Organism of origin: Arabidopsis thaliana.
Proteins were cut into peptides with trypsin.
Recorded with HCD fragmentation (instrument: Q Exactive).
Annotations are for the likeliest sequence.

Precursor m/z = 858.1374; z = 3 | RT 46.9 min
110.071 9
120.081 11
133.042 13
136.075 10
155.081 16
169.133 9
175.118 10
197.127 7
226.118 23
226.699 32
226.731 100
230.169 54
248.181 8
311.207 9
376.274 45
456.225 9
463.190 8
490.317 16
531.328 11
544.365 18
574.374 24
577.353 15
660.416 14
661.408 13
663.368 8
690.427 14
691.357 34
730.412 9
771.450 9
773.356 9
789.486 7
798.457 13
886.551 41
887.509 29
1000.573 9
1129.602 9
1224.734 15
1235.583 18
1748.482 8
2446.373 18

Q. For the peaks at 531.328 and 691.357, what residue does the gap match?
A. The residue mass of cysteine (C) with carbamidomethylation is 160.031, which matches the gap of 160.029.

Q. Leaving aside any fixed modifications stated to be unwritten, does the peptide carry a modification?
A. Yes. The peptide carries the following: a TMT 6/10/11-plex tag on the N-terminus, carbamidomethylation on C4, carbamidomethylation on C7 and a TMT 6/10/11-plex tag on K20.

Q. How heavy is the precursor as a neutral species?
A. 2571.390 Da; that is (m/z − 1.00728) times 3.

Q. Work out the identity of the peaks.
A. y1 = 376.274, y3 = 577.353, y4 = 690.427, y5 = 789.486, y6 = 886.551, y10 = 1224.734, b3 = 531.328, b4 = 691.357, b9 = 1235.583, y11-18(2+) = 660.416, a4 = 663.368, internal PGA = 226.118, C(cam) immonium = 133.042, tag ion = 230.169

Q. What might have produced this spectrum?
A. [TMT6plex]-TSIC[Carbamidomethyl]PVC[Carbamidomethyl]MGLPGALPVLNSK[TMT6plex]
Confidence: 0.98
Other contenders: -

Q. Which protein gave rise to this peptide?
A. Glutamyl-tRNA(Gln) amidotransferase subunit B, chloroplastic/mitochondrial (GATB, Q9FV81), residues 102 to 121.